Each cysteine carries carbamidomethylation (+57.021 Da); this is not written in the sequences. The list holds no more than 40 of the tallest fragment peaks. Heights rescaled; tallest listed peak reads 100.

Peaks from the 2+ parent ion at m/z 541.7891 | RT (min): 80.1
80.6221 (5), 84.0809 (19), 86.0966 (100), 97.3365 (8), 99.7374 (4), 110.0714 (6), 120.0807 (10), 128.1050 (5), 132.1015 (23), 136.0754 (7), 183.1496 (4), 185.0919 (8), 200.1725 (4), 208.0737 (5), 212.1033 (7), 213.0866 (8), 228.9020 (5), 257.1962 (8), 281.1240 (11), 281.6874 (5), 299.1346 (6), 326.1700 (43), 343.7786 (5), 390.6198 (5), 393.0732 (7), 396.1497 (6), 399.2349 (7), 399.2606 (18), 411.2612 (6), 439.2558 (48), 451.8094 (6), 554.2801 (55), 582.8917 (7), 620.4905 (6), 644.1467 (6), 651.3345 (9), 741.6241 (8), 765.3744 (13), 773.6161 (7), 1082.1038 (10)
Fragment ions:
y1 +L	132.1015
b2 +DP	213.0866
b3 +L	326.1700
b4 +L	439.2558
b5 +D	554.2801
b6 +P	651.3345
b7 +N	765.3744
a2	185.0919
a4	411.2612
internal PN	212.1033
internal PNS-H2O	281.1240
internal PNS	299.1346
imm L/I	86.0966
Rank 1: DPLLDPNSVL (near certain, 99%)
Modified residues: none
Elemental formula: C48H79N11O17
Calculated mass: 1081.5655 Da
Precursor error: -1.7 ppm
Explained intensity: 64%
Organism: Schistosoma mansoni
Observed mass: 1081.564 Da
Stretches of unproven order: D1-P2, S8-V9

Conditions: Source organism: Schistosoma mansoni. The sample: material: esophageal fragment of adult worm; time: adult, 45 days after mouse infection. Proteolytic enzyme: trypsin. MS used: Q Exactive HF.